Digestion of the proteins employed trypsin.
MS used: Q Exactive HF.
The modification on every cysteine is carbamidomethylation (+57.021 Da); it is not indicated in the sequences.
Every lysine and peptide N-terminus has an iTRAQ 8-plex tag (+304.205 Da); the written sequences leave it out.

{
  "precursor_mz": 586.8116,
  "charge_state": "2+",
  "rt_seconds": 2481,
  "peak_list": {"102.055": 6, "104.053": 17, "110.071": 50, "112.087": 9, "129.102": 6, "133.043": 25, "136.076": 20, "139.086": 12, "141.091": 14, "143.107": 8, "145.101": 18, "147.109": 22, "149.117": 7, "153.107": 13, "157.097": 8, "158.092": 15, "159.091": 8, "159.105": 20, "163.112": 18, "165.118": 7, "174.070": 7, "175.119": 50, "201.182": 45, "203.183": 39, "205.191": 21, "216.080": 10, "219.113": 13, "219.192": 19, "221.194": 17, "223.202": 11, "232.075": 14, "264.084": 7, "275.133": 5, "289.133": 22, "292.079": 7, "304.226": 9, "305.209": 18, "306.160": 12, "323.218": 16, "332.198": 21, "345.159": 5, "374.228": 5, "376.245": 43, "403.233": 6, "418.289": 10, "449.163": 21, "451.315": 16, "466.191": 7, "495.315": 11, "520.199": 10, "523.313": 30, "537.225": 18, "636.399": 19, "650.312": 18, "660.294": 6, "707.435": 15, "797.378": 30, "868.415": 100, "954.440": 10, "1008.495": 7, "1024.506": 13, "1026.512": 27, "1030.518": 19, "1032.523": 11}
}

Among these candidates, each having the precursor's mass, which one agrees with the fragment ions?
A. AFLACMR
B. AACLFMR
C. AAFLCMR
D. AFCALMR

Option A: AFLACMR.

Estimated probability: 0.99
Fragment annotation:
175.119,y1
306.160,y2
466.191,y3
537.225,y4
650.312,y5
797.378,y6
376.245,b1
523.313,b2
636.399,b3
707.435,b4
158.092,y1-17
289.133,y2-17
449.163,y3-17
520.199,y4-17
495.315,a2
332.198,int. FLA
345.159,int. LAC
104.053,Imm-M
112.087,Imm-R-17
133.043,Imm-C(cam)
305.209,whole tag